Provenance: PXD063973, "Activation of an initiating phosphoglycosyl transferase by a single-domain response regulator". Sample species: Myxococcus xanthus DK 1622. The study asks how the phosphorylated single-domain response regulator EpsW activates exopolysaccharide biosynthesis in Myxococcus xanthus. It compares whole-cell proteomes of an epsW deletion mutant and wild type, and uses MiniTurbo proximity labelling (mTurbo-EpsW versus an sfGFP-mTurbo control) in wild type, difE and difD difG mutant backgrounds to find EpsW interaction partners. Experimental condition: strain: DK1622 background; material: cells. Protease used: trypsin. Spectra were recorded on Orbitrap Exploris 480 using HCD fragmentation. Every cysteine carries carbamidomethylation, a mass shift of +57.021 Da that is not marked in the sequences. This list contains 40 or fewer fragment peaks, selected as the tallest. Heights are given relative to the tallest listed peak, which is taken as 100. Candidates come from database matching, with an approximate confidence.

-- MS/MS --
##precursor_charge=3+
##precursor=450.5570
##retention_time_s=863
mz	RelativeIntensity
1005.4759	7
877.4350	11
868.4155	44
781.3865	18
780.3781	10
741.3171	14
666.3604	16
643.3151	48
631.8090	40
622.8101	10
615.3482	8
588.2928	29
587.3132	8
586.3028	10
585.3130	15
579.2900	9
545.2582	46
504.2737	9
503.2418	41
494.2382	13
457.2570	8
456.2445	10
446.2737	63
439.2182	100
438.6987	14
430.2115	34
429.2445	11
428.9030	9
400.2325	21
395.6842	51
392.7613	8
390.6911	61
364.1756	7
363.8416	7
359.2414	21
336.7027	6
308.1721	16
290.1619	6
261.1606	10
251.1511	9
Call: FIPDPHGGEPGAR
Match confidence: almost certain
Modifications: none
Molecular formula: C60H88N18O18
Precursor error: -2.4 ppm
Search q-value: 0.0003
Organism: Myxococcus xanthus
Precursor neutral mass: 1348.649 Da
Order not shown by the fragments: F1-I2, P3-D4, G8-E9, P10-R13
Explained peaks: 261.1606 is b2, 363.8416 is y11^3, 364.1756 is y11^3 isotope, 390.6911 is y8^2, 400.2325 is y4, 430.2115 is y9-H2O^2, 439.2182 is y9^2, 545.2582 is y11^2, 586.3028 is y6, 643.3151 is y7, 780.3781 is y8, 877.4350 is y9